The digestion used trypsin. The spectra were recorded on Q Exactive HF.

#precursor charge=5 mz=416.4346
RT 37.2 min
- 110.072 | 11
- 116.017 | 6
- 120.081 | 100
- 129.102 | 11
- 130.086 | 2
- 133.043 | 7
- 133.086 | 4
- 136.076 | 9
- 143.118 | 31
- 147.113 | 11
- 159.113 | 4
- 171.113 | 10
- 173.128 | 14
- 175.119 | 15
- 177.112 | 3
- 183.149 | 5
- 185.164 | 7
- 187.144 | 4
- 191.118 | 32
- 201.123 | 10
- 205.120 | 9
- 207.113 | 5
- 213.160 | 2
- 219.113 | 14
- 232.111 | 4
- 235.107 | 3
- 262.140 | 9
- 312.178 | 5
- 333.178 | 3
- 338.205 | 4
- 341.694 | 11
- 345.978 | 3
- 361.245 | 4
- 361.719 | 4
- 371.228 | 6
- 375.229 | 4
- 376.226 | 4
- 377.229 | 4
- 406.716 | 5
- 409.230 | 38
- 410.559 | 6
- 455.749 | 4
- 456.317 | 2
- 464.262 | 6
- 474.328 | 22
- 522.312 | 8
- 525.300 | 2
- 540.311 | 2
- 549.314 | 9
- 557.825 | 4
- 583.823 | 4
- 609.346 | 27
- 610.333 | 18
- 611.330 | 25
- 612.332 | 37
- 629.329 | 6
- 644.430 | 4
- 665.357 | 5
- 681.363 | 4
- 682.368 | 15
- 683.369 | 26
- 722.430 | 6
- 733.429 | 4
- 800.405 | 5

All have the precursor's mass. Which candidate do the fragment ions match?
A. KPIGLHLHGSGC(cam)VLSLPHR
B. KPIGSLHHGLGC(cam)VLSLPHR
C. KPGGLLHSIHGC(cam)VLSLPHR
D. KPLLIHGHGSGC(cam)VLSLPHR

B fits best. b and y ions matched in the spectrum: 10 for A, 12 for B, 10 for C and 10 for D.

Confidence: near certain
Assigned peaks: 175.119 -> y1+, 312.178 -> y2+, 409.230 -> y3+, 205.120 -> y3++, 522.312 -> y4+, 609.346 -> y5+, 722.430 -> y6+, 361.719 -> y6++, 733.429 -> b7+, 464.262 -> b9++, 549.314 -> b11++, 629.329 -> b12++, 455.749 -> b9-NH3++, 540.311 -> b11-H2O++, 371.228 -> int IGSL, 110.072 -> imm. H, 133.043 -> imm. C(cam)